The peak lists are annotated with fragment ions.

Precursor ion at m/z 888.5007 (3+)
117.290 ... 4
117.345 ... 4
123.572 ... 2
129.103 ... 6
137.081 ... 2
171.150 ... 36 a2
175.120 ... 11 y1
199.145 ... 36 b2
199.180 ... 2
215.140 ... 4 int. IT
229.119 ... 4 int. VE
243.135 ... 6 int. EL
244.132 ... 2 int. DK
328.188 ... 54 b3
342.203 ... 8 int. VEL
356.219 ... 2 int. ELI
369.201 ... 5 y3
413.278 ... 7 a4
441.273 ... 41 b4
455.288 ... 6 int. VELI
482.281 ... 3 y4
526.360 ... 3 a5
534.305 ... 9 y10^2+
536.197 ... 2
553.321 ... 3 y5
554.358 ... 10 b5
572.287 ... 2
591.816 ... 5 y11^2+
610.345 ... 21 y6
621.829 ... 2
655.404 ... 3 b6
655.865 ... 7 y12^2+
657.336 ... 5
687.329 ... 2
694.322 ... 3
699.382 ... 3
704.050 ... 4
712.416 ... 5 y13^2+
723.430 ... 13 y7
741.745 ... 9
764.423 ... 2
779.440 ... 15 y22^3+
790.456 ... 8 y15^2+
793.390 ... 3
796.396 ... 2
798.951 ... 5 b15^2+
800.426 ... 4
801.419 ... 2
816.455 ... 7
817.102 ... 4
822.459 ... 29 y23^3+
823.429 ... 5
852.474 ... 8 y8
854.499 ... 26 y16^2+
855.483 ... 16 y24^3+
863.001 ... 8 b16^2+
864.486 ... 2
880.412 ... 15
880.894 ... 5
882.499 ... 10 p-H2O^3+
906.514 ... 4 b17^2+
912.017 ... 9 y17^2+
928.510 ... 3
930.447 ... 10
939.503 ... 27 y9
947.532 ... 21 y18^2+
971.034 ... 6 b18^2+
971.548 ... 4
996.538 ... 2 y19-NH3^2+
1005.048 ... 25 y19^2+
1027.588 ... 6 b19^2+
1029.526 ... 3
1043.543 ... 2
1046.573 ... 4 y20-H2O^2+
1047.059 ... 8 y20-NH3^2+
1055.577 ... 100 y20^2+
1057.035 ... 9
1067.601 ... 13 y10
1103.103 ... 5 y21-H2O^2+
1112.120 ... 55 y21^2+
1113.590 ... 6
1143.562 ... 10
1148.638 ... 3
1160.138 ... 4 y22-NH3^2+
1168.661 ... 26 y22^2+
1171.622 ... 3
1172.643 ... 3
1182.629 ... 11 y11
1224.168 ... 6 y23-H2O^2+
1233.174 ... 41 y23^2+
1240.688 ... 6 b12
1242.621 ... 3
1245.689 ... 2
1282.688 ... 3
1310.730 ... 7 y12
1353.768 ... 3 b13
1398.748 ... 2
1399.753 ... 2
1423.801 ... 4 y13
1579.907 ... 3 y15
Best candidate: VVELITDADKGVIKDKSEIGAIGHR
Confidence: 99%
PTMs: none; Monoisotopic mass: 2662.4654 Da; Error: +5.6 ppm; Explained intensity: 83%; Backbone bonds with an ion: 22 of 24; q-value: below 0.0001; From protein: Acetate kinase (ackA, Q726S6); Precursor neutral mass: 2662.480 Da; Order taken from the database: G11-V12, G23-H24
Probably co-isolated: EGYDAVNVHVEQFDR (2+, m/z 889.42): y5 = 694.322, y6 = 793.390, y7 = 930.447, y9 = 1143.562, y10 = 1242.621

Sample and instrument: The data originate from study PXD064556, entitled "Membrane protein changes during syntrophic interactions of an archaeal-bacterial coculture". Species listed for the study: Nitratidesulfovibrio vulgaris str. Hildenborough and Methanococcus maripaludis S2. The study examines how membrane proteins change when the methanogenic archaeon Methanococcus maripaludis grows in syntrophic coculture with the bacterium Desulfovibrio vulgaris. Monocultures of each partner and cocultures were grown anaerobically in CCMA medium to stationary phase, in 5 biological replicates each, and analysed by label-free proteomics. Conditions of this sample: material: whole cells; medium: CCMA medium, anaerobic, 37 °C; time: stationary phase. Digest: trypsin. Instrument: Orbitrap Exploris 480 (fragmentation by HCD).